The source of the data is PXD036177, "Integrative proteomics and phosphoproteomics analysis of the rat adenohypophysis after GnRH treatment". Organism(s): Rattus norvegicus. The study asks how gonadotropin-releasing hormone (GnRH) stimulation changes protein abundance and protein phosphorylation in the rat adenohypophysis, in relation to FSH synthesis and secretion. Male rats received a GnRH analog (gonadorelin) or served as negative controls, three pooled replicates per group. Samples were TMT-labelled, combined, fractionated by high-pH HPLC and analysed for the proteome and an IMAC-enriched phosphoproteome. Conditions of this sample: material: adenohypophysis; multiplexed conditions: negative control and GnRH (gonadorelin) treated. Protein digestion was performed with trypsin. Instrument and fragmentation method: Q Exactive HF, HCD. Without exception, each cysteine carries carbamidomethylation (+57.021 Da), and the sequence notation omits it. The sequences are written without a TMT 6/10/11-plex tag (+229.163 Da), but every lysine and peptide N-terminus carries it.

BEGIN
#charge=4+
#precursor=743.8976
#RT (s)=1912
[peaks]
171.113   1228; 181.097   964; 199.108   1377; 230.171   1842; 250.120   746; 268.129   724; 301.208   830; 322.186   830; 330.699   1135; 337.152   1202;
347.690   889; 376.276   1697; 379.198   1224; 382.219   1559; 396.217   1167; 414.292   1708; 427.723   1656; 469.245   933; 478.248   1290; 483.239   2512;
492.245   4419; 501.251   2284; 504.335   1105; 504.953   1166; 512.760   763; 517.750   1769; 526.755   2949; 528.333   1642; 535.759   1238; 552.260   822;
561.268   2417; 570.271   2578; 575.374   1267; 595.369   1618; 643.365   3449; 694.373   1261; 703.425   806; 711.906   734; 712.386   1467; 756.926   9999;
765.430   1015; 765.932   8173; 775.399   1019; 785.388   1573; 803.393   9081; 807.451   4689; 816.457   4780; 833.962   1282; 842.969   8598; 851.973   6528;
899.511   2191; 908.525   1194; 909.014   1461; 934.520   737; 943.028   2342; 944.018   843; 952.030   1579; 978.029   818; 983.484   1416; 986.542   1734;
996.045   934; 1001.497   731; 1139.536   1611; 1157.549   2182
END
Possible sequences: {"AINDCPTS(-18.01)SLATPEDKEQAQK": 0.50, "AINDCPTSS(-18.01)LATPEDKEQAQK": 0.20, "AINDCPTSSLAT(-18.01)PEDKEQAQK": 0.05, "something else": 0.25}
The peaks do not settle the modification site.
Measured neutral mass: 2971.561 Da
Explained peaks (best match): {"PT-CO internal": 171.11, "PT-H2O internal": 181.10, "PT internal": 199.11, "intact tag": 230.17, "PTS(-18.01)-H2O internal": 250.12, "PTS(-18.01) internal": 268.13, "b1+": 301.21, "y1+": 376.28, "b2+": 414.29, "y2+": 504.34, "b3+": 528.33, "y3+": 575.37, "y6++": 595.37, "b4+": 643.37, "y4+": 703.43, "y9-H2O++": 756.93, "y9++": 765.93, "a5+": 775.40, "b5-H2O+": 785.39, "b5+": 803.39, "y10-H2O++": 807.45, "y10++": 816.46, "y11-H2O++": 842.97, "y11++": 851.97, "y12-H2O++": 899.51, "y13-H2O++": 943.03, "y13++": 952.03, "y14-NH3++": 978.03, "b7-H2O+": 983.48, "y14++": 986.54, "b7+": 1001.50, "b9-H2O+": 1139.54, "b9+": 1157.55}